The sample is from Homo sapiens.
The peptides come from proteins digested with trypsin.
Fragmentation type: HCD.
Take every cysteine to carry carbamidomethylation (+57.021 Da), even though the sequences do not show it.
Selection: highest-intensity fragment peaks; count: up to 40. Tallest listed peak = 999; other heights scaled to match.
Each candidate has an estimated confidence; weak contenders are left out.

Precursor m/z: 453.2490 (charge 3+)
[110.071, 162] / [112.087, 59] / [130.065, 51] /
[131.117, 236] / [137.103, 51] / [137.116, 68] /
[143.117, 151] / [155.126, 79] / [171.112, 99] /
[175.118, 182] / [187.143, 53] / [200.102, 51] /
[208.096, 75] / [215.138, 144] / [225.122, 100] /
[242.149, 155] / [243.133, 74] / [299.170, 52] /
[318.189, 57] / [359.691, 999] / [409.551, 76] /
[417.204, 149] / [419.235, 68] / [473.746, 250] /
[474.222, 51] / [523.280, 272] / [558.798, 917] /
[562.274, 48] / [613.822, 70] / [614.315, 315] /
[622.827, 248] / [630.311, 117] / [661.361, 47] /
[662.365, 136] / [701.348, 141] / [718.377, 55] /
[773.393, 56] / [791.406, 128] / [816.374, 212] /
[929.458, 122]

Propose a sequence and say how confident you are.
IQAVIDAGVCRR, near certain

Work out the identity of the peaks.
{"immonium R-NH3": 112.087, "int AV-CO": 143.117, "int AV": 171.112, "y1+": 175.118, "int QA": 200.102, "b2-NH3+": 225.122, "b2+": 242.149, "int QAV": 299.170, "y6++": 359.691, "y7++": 417.204, "y8++": 473.746, "y3-NH3+": 474.222, "y9++": 523.280, "y10++": 558.798, "y11-H2O++": 613.822, "y11-NH3++": 614.315, "y11++": 622.827, "y5-NH3+": 630.311, "y6-NH3+": 701.348, "y6+": 718.377, "y7-NH3+": 816.374, "y8-NH3+": 929.458}

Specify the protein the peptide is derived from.
Importin subunit alpha-5 (KPNA1, P52294), residues 289 to 300.

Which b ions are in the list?
b2.

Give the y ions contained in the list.
y1, y6, y7, y8, y9, y10 and y11.

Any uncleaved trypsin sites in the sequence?
Missed sites: 1, after R11.